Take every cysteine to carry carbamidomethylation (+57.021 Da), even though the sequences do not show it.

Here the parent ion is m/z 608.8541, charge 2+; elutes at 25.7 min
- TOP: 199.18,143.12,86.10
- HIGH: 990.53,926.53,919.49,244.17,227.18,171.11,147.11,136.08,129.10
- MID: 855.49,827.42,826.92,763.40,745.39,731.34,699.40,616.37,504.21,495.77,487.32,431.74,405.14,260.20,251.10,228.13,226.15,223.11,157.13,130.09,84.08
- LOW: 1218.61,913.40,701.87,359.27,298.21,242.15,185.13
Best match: LLAGVM[+15.9949]EQVIK
Assignment confidence: almost certain
Lower-ranked matches: n/a
Modifications: oxidation on M6
Formula: C54H97N13O16S
Mass error: +3.2 ppm
Share of listed intensity explained: 67%
From protein: Glutamate dehydrogenase (Cthe_0374, A3DCD3)
Observed mass: 1215.694 Da
Peaks accounted for: 86.10 is Imm-L/I, 199.18 is a2, 227.18 is b2, 990.53 is y9, 147.11 is y1, 926.53 is y9-CH4SO, 129.10 is y1-H2O, 919.49 is y8, 763.40 is y6, 84.08 is Imm-K-NH3, 855.49 is y8-CH4SO, 130.09 is y1-NH3, 260.20 is y2, 616.37 is y5, 745.39 is y6-H2O, 487.32 is y4, 495.77 is y9^2, 228.13 is int. QV, 157.13 is int. LA-CO, 699.40 is y6-CH4SO, 405.14 is int. M[+15.9949]EQ, 504.21 is int. VM[+15.9949]EQ, 431.74 is y7^2, 185.13 is int. LA, 298.21 is b3, 242.15 is int. LAG, 359.27 is y3

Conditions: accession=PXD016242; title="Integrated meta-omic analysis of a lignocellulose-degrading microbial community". The sample: organism: SEM1b microbial consortium (Ruminiclostridium thermocellum, Coprothermobacter proteolyticus, Methanothermobacter thermautotrophicus and others); material: cells from culture; medium: spruce cellulose medium; time: 38 h. enzyme=trypsin. Data were collected with HCD fragmentation on Q Exactive.